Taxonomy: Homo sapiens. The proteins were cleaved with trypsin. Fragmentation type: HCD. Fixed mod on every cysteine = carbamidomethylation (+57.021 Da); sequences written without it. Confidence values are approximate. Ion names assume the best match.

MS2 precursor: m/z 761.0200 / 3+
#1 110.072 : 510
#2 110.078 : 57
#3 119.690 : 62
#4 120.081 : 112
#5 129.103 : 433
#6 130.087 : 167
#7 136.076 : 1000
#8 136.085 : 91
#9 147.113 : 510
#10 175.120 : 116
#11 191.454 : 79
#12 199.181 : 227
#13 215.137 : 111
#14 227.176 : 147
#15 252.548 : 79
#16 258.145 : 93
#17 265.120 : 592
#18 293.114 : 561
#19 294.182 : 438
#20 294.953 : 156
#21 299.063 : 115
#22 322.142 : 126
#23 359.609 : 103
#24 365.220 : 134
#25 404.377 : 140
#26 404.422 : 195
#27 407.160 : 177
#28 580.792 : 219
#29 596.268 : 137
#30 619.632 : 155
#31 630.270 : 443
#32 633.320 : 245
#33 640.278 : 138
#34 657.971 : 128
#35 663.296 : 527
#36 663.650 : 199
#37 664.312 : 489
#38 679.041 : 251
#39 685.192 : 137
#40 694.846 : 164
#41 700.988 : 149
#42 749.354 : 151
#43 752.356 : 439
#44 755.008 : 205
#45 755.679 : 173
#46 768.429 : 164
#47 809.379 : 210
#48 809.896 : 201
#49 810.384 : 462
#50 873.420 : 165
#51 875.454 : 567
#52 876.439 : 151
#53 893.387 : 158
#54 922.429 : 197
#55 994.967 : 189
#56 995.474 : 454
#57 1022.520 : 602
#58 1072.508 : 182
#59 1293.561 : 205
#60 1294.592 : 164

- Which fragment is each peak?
  y1 +K: 147.113
y2 +F: 294.182
y3 +A: 365.220
y5 +HM: 633.320
y7 +LE: 875.454
y8 +F: 1022.520
y12 2+: 694.846
y13 2+ +N[Deamidated]: 752.356
y14 2+ +N: 809.379
y15 2+ +K: 873.420
y17 2+ +NE: 994.967
y17 3+: 663.650
b2 +YE: 293.114
b3 +N: 407.160
b11 2+: 630.270
b15 2+: 893.387
y1-H2O: 129.103
y1-NH3: 130.087
a2: 265.120
parent-H2O 3+: 755.008
int EK: 258.145
imm(H): 110.072
imm(F): 120.081
imm(Y): 136.076

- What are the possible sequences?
  YENEKNN[Deamidated]GTAHFLEHMAFK, 95%